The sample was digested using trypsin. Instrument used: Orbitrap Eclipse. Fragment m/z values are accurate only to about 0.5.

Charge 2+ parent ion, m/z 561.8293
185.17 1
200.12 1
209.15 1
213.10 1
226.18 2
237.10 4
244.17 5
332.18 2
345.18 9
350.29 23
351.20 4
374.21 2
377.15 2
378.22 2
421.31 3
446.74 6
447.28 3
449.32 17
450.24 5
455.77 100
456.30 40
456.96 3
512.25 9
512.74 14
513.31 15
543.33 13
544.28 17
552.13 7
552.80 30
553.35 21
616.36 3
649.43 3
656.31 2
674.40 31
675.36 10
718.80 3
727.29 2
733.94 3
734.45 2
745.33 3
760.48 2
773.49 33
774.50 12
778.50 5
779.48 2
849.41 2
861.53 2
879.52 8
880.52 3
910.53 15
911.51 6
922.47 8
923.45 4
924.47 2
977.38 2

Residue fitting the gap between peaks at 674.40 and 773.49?
The gap amounts to 99.09; the matching residue is valine (V) at residue mass 99.07.

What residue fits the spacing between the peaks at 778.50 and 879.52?
Taking the difference yields 101.02, in agreement with threonine (T), residue mass 101.05.

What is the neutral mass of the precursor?
(m/z − 1.00728) × 2 = 1121.644 Da.

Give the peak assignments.
- y2 +PK, 244.17
- y3 +T, 345.18
- y6 +ISE, 674.40
- y7 +V, 773.49
- y8 +H, 910.53
- y8++, 455.77
- y9++ +L, 512.74
- b3 +VLH, 350.29
- b4 +V, 449.32
- b6 +IS, 649.43
- b7 +E, 778.50
- b8 +T, 879.52
- y2-H2O, 226.18
- y5-H2O, 543.33
- y5-NH3, 544.28
- b3-H2O, 332.18
- b7-H2O, 760.48
- b8-H2O, 861.53
- a2, 185.17
- a4, 421.31
- precursor-H2O++, 552.80
- b3 iso1, 351.20
- b4 iso1, 450.24
- y6 iso1, 675.36
- y7 iso1, 774.50
- b7 iso1, 779.48
- b8 iso1, 880.52
- y8 iso1, 911.51

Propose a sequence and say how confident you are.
{"VLHVISETPK": "99%"}

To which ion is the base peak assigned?
m/z 455.77 is labelled y8++, which refers to the last 8 residues (HVISETPK), charge 2+.

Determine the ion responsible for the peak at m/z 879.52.
The peak at m/z 879.52 is b8: the first 8 residues (VLHVISET), charge 1+.

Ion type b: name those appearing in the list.
b3, b4, b6, b7 and b8.

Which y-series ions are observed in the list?
y2, y3, y6, y7, y8 and y9.